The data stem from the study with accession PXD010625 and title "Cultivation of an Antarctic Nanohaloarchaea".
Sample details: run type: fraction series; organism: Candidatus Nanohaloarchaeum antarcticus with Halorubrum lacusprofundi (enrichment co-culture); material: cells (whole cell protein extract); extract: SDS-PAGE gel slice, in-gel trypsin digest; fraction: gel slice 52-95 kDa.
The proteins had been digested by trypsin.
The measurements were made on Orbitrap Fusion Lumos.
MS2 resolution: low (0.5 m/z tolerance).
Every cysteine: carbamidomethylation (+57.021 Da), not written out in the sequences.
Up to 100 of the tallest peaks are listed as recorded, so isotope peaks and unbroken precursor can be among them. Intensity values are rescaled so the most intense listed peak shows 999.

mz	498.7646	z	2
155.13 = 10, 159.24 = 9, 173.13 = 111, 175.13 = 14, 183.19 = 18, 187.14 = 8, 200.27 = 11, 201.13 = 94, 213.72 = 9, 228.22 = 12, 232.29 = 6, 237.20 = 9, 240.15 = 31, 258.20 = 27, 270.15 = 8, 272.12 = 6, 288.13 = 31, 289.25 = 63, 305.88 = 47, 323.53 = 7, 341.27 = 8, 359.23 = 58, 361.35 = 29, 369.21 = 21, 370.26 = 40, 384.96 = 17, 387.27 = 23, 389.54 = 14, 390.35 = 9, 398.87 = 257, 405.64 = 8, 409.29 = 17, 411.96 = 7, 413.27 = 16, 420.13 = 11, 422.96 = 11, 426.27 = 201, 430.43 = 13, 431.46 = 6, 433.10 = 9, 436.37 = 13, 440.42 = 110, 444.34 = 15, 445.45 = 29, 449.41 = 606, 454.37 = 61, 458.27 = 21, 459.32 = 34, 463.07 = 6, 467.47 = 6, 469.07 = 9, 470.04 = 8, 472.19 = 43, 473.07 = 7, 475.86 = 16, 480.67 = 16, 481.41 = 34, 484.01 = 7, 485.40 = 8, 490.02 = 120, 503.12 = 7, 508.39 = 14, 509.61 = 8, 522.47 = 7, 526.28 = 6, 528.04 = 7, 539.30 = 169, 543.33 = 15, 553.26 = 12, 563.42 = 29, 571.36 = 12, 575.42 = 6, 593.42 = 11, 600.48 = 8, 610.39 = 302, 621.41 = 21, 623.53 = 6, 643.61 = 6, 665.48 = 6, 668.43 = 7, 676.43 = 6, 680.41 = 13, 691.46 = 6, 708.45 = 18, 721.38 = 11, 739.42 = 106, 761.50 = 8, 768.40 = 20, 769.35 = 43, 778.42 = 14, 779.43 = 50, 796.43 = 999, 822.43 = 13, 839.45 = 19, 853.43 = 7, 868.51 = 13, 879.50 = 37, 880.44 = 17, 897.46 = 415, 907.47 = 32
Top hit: VTGEALHNR, 99%
PTMs: none | Mass error: -0.2 ppm | Explained intensity: 78% | Bond coverage: 7 of 8 | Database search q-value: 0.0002 | Order not fixed by the main ion series: N8-R9
What each peak is: 796.43 = y7; 449.41 = y8^2; 897.46 = y8; 610.39 = y5; 398.87 = y7^2; 426.27 = y3; 539.30 = y4; 490.02 = precursor-H2O^2; 173.13 = a2; 440.42 = y8-H2O^2; 739.42 = y6; 201.13 = b2; 289.25 = y2; 359.23 = a4; 779.43 = y7-NH3; 305.88 = y5^2; 879.50 = y8-H2O; 240.15 = b3-H2O; 258.20 = b3; 387.27 = b4; 369.21 = b4-H2O; 458.27 = b5